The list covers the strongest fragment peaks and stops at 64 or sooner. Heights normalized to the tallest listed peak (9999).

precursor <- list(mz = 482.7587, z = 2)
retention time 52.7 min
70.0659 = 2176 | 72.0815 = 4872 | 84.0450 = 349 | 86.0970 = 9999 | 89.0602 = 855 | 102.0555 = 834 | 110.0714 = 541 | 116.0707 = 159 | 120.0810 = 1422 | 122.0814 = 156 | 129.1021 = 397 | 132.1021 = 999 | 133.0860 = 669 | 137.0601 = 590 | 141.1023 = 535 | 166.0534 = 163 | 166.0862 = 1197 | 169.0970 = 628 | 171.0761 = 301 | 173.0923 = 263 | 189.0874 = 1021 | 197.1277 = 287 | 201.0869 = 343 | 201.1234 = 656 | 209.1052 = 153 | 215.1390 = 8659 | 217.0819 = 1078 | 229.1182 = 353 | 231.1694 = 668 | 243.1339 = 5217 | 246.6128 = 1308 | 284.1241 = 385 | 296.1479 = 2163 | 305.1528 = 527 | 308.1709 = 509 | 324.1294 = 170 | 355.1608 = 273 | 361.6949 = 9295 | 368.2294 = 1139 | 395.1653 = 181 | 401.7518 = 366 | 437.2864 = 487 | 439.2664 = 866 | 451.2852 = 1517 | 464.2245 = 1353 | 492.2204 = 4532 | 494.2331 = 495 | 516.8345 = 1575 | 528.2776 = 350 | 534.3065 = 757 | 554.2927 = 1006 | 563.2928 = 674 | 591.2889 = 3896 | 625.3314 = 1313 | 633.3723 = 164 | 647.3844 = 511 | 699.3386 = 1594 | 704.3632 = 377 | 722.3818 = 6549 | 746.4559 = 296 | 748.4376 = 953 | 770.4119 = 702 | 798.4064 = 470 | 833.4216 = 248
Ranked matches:
  IEPADAHVL (99%)
Molecular formula: C43H69N11O14
Precursor error: +0.3 ppm
Bonds covered: 7 of 8
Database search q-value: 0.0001
Source protein: N-alpha-acetyltransferase 50 (NAA50, Q9GZZ1)
Species: Homo sapiens
Precursor neutral mass: 963.503 Da
Residues the ladder does not order: I1-E2
Peak annotations: imm. P = 70.0659; imm. V = 72.0815; imm. E-18 = 84.0450; imm. L/I = 86.0970; imm. E = 102.0555; imm. H = 110.0714; y1 = 132.1021; int. PA-28 = 141.1023; int. PA = 169.0970; int. AH = 209.1052; a2 = 215.1390; y2 = 231.1694; b2 = 243.1339; int. PAD = 284.1241; int. AHV = 308.1709; int. DAH = 324.1294; int. PADA = 355.1608; y7^2+ = 361.6949; y3 = 368.2294; int. ADAH = 395.1653; y4 = 439.2664; int. PADAH = 492.2204; y5 = 554.2927; int. PADAHV = 591.2889; y6 = 625.3314; y7 = 722.3818; b8 = 833.4216

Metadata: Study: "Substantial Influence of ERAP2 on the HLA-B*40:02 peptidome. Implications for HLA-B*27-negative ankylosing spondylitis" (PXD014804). The sample material stems from Homo sapiens. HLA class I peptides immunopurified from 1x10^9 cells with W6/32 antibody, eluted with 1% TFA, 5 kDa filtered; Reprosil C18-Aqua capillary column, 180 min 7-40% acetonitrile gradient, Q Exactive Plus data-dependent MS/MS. Sample conditions: strain: HMy2.C1R transfected with HLA-B*40:02; material: B lymphoblastoid cells; extract: HLA class I-bound peptides (W6/32 immunoaffinity, acid elution). Peptides analyzed as is, no protease digest. These are HCD spectra.